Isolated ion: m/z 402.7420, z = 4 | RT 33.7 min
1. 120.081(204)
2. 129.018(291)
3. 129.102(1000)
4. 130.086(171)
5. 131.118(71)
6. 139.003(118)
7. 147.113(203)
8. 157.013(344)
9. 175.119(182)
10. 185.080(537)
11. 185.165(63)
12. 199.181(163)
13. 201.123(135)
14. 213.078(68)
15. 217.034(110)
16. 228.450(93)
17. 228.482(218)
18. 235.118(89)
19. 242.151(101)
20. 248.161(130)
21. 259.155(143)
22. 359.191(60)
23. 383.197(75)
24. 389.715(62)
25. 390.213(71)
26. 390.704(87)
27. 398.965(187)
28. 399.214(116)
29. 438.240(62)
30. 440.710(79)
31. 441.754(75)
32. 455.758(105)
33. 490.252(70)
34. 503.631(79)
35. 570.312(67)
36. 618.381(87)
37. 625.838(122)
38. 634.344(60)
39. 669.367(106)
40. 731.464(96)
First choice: VKLQDGVHIIKETK (confidence 90%)
Mods: none; Calculated mass: 1606.9406 Da; Precursor error: -1.1 ppm; Bonds covered: 6 of 13; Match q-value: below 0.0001; From protein: Probable U3 small nucleolar RNA-associated protein 11 (UTP11, Q9Y3A2); Organism: Homo sapiens; Observed mass: 1606.939 Da
Fragment matches:
1. 120.081(204) = unknown
2. 129.018(291) = unknown
3. 129.102(1000) = y1-H2O
4. 130.086(171) = y1-NH3
5. 131.118(71) = unknown
6. 139.003(118) = unknown
7. 147.113(203) = y1
8. 157.013(344) = unknown
9. 175.119(182) = unknown
10. 185.080(537) = unknown
11. 185.165(63) = unknown
12. 199.181(163) = unknown
13. 201.123(135) = unknown
14. 213.078(68) = unknown
15. 217.034(110) = unknown
16. 228.450(93) = unknown
17. 228.482(218) = unknown
18. 235.118(89) = unknown
19. 242.151(101) = unknown
20. 248.161(130) = y2
21. 259.155(143) = unknown
22. 359.191(60) = y3-H2O
23. 383.197(75) = unknown
24. 389.715(62) = unknown
25. 390.213(71) = unknown
26. 390.704(87) = unknown
27. 398.965(187) = unknown
28. 399.214(116) = unknown
29. 438.240(62) = unknown
30. 440.710(79) = unknown
31. 441.754(75) = unknown
32. 455.758(105) = unknown
33. 490.252(70) = unknown
34. 503.631(79) = y13^3
35. 570.312(67) = unknown
36. 618.381(87) = y5
37. 625.838(122) = y11-NH3^2
38. 634.344(60) = y11^2
39. 669.367(106) = unknown
40. 731.464(96) = y6

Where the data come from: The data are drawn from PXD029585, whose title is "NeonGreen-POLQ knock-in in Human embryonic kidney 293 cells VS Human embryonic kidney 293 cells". The sample was sourced from Homo sapiens. Experimental condition: strain: HEK-293T; material: nuclear extract; extract: mNeonGreen-Trap immunoprecipitation. Proteins were digested with trypsin. Mass spectrometer: Orbitrap Exploris 480. Fragmentation method: HCD.